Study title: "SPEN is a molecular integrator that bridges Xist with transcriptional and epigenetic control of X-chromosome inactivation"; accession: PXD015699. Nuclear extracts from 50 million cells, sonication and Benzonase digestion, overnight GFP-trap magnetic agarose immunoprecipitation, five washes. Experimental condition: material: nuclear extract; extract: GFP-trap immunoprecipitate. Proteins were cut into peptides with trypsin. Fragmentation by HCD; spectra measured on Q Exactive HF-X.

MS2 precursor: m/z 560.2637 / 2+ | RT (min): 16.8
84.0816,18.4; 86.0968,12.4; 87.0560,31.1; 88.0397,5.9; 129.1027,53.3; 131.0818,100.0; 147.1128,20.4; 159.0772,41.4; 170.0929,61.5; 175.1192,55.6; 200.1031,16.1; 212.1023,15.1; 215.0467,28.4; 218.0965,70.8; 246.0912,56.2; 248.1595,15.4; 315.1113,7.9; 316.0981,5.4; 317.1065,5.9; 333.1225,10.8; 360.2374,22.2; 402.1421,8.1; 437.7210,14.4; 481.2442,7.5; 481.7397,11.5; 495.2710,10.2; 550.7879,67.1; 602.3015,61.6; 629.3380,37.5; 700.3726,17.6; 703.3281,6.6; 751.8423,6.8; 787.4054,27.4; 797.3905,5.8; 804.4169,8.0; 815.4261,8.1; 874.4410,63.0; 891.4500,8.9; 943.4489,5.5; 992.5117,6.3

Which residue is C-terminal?
K = lysine.

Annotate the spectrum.
y1 (147.1128); y3 (360.2374); y6 (629.3380); y7 (700.3726); y8 (787.4054); y9 (874.4410); y9^2 (437.7210); b2 (246.0912); b3 (333.1225); y1-18 (129.1027); b3-18 (315.1113); b3-17 (316.0981); b4-18 (402.1421); a1 (87.0560); a2 (218.0965); Imm-K-17 (84.0816); Imm-D (88.0397)

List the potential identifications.
NMSSAGPDGRK 0.99

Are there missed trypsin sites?
1; cleavage was missed after R10.